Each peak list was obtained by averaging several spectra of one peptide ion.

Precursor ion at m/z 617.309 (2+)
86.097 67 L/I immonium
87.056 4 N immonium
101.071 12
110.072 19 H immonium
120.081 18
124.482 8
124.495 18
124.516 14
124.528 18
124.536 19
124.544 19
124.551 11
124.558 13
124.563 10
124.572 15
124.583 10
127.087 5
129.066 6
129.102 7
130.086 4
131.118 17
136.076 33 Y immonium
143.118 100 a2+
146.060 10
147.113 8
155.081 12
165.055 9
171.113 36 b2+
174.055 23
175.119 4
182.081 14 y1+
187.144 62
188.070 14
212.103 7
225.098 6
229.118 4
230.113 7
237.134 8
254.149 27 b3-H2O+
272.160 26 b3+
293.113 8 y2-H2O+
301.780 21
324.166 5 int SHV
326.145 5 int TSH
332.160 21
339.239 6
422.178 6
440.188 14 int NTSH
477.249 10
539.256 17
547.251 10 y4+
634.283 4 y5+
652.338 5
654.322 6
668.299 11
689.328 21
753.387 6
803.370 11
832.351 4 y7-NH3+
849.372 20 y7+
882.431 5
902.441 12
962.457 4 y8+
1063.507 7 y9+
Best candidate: GITINTSHVEY
Probability correct: 99%
Modified residues: none
Chemical formula: C54H84N14O19
Matched intensity: 42%
Bond coverage: 6 of 10
Stretches of unproven order: G1-I2, N5-T6, H8-E10

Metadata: The sample is from Escherichia coli. Fragmentation by HCD.